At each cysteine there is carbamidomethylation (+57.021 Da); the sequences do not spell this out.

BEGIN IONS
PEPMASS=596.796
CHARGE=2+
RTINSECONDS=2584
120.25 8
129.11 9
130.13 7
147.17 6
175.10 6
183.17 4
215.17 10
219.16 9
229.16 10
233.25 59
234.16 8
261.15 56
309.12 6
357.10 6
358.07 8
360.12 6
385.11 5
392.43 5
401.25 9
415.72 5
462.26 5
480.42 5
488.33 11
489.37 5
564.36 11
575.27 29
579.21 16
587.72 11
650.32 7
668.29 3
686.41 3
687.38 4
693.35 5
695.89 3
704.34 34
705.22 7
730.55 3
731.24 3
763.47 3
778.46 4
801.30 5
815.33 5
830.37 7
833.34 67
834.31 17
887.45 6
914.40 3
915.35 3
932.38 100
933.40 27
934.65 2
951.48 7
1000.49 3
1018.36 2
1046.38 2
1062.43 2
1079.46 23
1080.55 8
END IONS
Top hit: IFVEESSPER (high, 99%)
Calculated mass: 1191.5772 Da
Backbone bonds with an ion: 8 of 9
Protein's organism: Danio rerio
Order not fixed by the main ion series: P8-E9
Interpreted peaks:
120.25: Imm-F
175.10: y1
233.25: a2
261.15: b2
360.12: b3
401.25: y3
488.33: y4
575.27: y5
587.72: prec-H2O²⁺
704.34: y6
815.33: y7-H2O
833.34: y7
834.31: y7+i
914.40: y8-H2O
915.35: y8-NH3
932.38: y8
933.40: y8+i
1000.49: b9-H2O
1018.36: b9
1062.43: y9-NH3
1079.46: y9
1080.55: y9+i

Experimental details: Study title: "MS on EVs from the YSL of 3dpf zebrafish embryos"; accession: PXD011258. Sample origin: Danio rerio. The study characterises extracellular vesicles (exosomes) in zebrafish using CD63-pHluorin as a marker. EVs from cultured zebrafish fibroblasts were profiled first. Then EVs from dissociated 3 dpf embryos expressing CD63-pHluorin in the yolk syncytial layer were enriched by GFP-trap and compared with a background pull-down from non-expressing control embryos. Embryos dissociated with collagenase I; exosomes isolated from supernatant by ultracentrifugation; GFP-trap enrichment; nanoLC C18 100 min gradient on Orbitrap Fusion, HCD with ion trap MS2. Sample conditions: material: extracellular vesicles. Cleavage enzyme: trypsin. For these measurements the instrument was LTQ Orbitrap and fragmentation was done by HCD. The fragment scans are low resolution (about ±0.5 m/z).